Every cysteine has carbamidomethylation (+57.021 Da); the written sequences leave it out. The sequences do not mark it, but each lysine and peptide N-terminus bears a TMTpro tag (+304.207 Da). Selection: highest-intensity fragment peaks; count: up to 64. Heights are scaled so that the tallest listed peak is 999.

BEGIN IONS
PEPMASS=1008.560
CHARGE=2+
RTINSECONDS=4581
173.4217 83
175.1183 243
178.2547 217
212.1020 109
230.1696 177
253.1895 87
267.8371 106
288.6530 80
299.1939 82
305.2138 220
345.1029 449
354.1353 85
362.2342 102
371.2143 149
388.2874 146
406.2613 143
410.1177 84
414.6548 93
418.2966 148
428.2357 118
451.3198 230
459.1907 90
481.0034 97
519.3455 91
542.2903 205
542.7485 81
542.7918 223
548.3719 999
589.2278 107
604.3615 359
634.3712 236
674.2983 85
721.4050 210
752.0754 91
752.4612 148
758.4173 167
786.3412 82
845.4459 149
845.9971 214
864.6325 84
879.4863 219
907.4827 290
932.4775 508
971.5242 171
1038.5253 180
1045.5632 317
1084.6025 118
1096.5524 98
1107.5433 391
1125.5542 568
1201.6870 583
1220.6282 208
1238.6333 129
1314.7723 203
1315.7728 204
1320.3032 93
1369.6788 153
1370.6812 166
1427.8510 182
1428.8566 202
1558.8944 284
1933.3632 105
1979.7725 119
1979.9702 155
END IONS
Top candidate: TIDSWMSIMVPK
How sure: 0.99
Theoretical neutral mass: 2015.1081 Da
Explained intensity: 35%
Cleavages seen: 11 of 11
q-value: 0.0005
Protein: Glia-derived nexin (SERPINE2, P07093)
Location: 276-287
Species: Homo sapiens
Residues the ladder does not order: none
Assignments: y(1) 451.32; y(2) 548.37; b(1) 406.26; b(2) 519.35; b(3) 634.37; b(4) 721.41; b(5) 907.48; b(6) 1038.53; b(7) 1125.55; b(8) 1238.63; b(9) 1369.68; b(7)-H2O 1107.54; b(8)-H2O 1220.63; a(5) 879.49; whole tag 305.21; b(9) isotope 1370.68

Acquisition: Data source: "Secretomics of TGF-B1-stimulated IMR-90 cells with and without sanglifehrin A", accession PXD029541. Source species: Homo sapiens. The study asks whether the natural product sanglifehrin A, which targets the collagen chaperone cyclophilin B, reduces collagen secretion by activated myofibroblasts. The secreted proteins of TGF-beta1-stimulated IMR-90 lung fibroblasts, with and without sanglifehrin A, were profiled by TMT-labelled quantitative proteomics. Each run holds a fraction of one multiplexed pool. The sample: strain: IMR-90; material: lung fibroblast culture supernatant (secretome); method: TMT multiplexed, Orbitrap Fusion Lumos; extract: tryptic peptides. The proteins were cleaved with trypsin.